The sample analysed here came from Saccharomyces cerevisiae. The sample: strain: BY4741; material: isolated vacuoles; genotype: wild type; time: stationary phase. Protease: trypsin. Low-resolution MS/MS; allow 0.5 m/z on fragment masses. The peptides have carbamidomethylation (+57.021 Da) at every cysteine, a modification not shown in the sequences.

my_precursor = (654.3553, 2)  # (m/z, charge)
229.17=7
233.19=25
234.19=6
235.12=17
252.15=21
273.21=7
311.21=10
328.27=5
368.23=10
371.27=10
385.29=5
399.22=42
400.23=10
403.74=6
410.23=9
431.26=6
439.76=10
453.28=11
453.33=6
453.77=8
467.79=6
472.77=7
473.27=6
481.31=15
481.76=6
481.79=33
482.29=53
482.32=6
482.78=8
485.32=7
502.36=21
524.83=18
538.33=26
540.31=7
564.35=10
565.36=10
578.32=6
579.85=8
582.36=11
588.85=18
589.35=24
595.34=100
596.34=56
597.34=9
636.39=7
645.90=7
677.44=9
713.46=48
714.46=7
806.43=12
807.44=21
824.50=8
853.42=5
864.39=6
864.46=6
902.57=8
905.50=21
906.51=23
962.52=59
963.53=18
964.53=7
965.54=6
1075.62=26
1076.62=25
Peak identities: y2 +TL 233.19, y5 +VGI 502.36, y7 +PN 713.46, b2 +NH 252.15, b3 +F 399.22, b5 +PV 595.34, b7 +PN 806.43, b7 2+ 403.74, b8 +V 905.50, b8 2+ 453.28, b9 +G 962.52, b9 2+ 481.79, b10 +I 1075.62, b10 2+ 538.33, y3-H2O 328.27, y4-H2O 385.29, y5-NH3 485.32, b2-NH3 235.12, b5-NH3 578.32, a3 371.27, b3 13C 400.23, y7 13C 714.46, b9 13C 963.53
Peptide candidates:
- NHFPVPNVGITL, 99%
Modifications: none
Chemical formula: C61H94N16O16
Share of listed intensity explained: 52%
Bonds covered: 7 of 11
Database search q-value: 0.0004
Protein: Vacuolar aminopeptidase 1 (APE1, P14904)
Location: 401-412
Measured neutral mass: 1306.696 Da
Order not shown by the fragments: N1-H2, P4-V5, P6-N7, T11-L12